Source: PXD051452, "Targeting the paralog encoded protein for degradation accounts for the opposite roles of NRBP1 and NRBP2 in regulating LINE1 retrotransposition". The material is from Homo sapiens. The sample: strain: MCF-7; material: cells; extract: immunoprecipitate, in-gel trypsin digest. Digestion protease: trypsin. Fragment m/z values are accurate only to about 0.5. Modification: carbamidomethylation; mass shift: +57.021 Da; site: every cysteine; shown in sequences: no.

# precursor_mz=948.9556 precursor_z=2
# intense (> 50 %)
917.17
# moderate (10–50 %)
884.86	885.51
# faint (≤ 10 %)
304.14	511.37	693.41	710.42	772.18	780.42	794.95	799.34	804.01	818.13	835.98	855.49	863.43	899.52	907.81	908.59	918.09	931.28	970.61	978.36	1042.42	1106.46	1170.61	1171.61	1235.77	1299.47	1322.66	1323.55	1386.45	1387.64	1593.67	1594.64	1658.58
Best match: LIGNLSEKDM(ox)SM(ox)LEER
Certainty: probable
Mods: oxidation on M10 and oxidation on M12; Theoretical neutral mass: 1895.8969 Da; Bonds covered: 8 of 15; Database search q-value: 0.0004; Precursor neutral mass: 1895.897 Da; Residues the ladder does not order: G3-L5, S6-E7, M12-E14, E15-R16
Assignments:
y(14)++	835.98
y(8)+	1042.42
y(9)+	1170.61
y(11)+	1386.45
b(8)+	855.49
y(11)+ isotope	1387.64
b(9)+	970.61
y(6)+	780.42
y(2)+	304.14
y(5)+	693.41
y(9)+ isotope	1171.61